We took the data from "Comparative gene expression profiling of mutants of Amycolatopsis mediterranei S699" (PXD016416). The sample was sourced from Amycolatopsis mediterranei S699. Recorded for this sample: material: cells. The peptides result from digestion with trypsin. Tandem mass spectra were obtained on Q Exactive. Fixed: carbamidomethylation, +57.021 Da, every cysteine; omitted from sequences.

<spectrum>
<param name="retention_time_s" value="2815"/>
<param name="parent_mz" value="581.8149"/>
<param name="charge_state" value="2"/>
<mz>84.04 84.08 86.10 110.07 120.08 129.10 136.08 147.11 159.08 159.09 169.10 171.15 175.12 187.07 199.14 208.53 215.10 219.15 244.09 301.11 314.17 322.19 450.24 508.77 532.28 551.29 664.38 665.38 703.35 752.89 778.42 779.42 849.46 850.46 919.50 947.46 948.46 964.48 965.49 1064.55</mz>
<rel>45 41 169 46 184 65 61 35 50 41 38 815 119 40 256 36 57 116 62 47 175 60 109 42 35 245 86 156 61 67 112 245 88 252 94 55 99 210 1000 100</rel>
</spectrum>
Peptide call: VVDANLTGAFR (99%)
PTMs: none; Chemical formula: C51H83N15O16; Calculated monoisotopic mass: 1161.6142 Da; Matched intensity: 51%; Bond coverage: 8 of 10; From protein: 3-oxoacyl-[acyl-carrier-protein] reductase (RAM_25155, A0A9R0UA44); Protein's organism: Amycolatopsis mediterranei
Explained peaks:
ion	m/z
immonium L/I	86.10
immonium F	120.08
int TG	159.08
a2	171.15
y1	175.12
int DA	187.07
b2	199.14
int VD	215.10
int DAN	301.11
b3	314.17
y2	322.19
y4	450.24
y5	551.29
y6	664.38
y7	778.42
y8	849.46
y9-NH3	947.46
y9	964.48